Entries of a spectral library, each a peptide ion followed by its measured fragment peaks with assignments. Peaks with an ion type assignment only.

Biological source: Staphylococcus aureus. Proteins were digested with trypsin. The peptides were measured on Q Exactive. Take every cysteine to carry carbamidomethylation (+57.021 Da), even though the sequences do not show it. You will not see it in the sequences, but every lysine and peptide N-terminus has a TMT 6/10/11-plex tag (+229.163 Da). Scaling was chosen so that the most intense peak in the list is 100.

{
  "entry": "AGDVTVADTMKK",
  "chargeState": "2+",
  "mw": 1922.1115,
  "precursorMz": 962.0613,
  "peaks": [[230.170,86,"tag ion"],[273.212,13,"a1"],[301.207,28,"b1"],[358.228,7,"b2"],[376.275,23,"y1"],[473.255,100,"b3"],[572.323,20,"b4"],[576.347,4,"y6^2+"],[625.878,3,"y7^2+"],[655.361,4,"b5-18"],[673.371,28,"b5"],[733.533,18,"y2"],[744.444,8,"a6"],[772.437,17,"b6"],[811.961,7,"y11^2+"],[843.469,10,"b7"],[864.573,10,"y3"],[953.057,29,"p-18^2+"],[958.503,43,"b8"],[965.620,61,"y4"],[1059.551,7,"b9"],[1080.648,18,"y5"],[1151.684,32,"y6"],[1190.595,5,"b10"],[1250.753,16,"y7"],[1351.800,24,"y8"],[1450.869,52,"y9"],[1547.852,20,"b11"],[1565.882,6,"y10"],[1622.917,14,"y11"]]
}
Reliability: 0.99

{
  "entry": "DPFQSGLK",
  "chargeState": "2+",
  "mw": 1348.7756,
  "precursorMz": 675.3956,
  "peaks": [[101.071,2,"Imm-Q"],[120.081,3,"Imm-F"],[217.134,7,"internal PF-28"],[230.170,50,"tag ion"],[245.128,5,"internal PF"],[276.134,2,"internal FQ"],[345.197,100,"b1"],[372.235,1,"y5-18^2+"],[373.187,6,"internal PFQ"],[376.276,32,"y1"],[442.250,5,"b2"],[460.219,1,"internal PFQS"],[489.360,9,"y2"],[517.242,2,"internal PFQSG"],[546.381,19,"y3"],[561.323,8,"a3"],[589.318,10,"b3"],[615.404,1,"y4-18"],[630.325,2,"internal PFQSGL"],[633.413,33,"y4"],[689.382,7,"a4"],[717.377,15,"b4"],[743.461,2,"y5-18"],[744.445,9,"y5-17"],[761.472,15,"y5"],[786.400,1,"b5-18"],[804.409,7,"b5"],[843.420,2,"b6-18"],[861.430,8,"b6"],[908.540,9,"y6"],[946.520,5,"a7"],[974.514,8,"b7"],[987.583,3,"y7-18"],[1005.593,86,"y7"]]
}
Reliability: 0.99

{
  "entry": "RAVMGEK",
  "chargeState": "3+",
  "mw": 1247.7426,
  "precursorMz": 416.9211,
  "peaks": [[102.055,5,"Imm-E"],[104.053,23,"Imm-M"],[112.087,10,"Imm-R-17"],[230.170,100,"tag ion"],[376.276,46,"y1"],[386.271,10,"b1"],[429.313,11,"a2"],[440.281,30,"b2-17"],[487.307,6,"y2-18"],[505.316,13,"y2"],[528.381,10,"a3"],[539.351,34,"b3-17"],[556.376,7,"b3"],[562.339,47,"y3"],[670.388,6,"b4-17"],[693.379,16,"y4"],[727.411,6,"b5-17"],[845.486,11,"a6"],[873.481,12,"b6"]]
}
Reliability: 0.99